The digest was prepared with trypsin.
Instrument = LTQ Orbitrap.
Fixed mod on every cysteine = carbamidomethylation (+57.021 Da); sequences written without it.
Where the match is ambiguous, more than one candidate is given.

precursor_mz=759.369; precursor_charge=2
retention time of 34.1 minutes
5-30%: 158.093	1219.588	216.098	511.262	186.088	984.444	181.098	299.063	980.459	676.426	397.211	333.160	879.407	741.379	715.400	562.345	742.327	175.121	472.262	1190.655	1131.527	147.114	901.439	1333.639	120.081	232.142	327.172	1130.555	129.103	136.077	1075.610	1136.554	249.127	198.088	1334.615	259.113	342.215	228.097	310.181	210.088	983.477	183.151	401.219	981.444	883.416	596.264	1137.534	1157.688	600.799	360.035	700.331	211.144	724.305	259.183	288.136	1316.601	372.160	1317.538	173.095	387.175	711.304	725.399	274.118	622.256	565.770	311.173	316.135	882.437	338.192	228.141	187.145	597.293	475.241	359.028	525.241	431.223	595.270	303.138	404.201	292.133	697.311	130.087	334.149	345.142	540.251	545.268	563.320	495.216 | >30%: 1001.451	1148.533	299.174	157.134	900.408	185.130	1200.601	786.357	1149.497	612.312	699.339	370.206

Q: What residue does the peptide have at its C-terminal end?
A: K = lysine.

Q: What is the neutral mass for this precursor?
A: Computed: 1516.723 Da. Method: (m/z − 1.00728) × 2.

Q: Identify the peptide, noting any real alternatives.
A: ALNAFTNSSTNSYK 0.99

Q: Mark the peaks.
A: 120.081 [imm(F)] | 129.103 [y1-18] | 130.087 [y1-17] | 136.077 [imm(Y)] | 147.114 [y1] | 157.134 [a2] | 185.130 [b2] | 299.174 [b3] | 310.181 [y2] | 333.160 [int. NAF] | 342.215 [a4] | 370.206 [b4] | 397.211 [y3] | 511.262 [y4] | 565.770 [y10-18^2+] | 595.270 [y5-17] | 612.312 [y5] | 699.339 [y6] | 786.357 [y7] | 900.408 [y8] | 984.444 [y9-17] | 1001.451 [y9] | 1148.533 [y10] | 1219.588 [y11] | 1316.601 [y12-17]

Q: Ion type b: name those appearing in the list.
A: b2, b3 and b4.

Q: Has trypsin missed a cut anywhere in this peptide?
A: None.

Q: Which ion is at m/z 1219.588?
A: m/z: 1219.588 | Ion: y11 | Description: the last 11 residues (AFTNSSTNSYK), charge 1+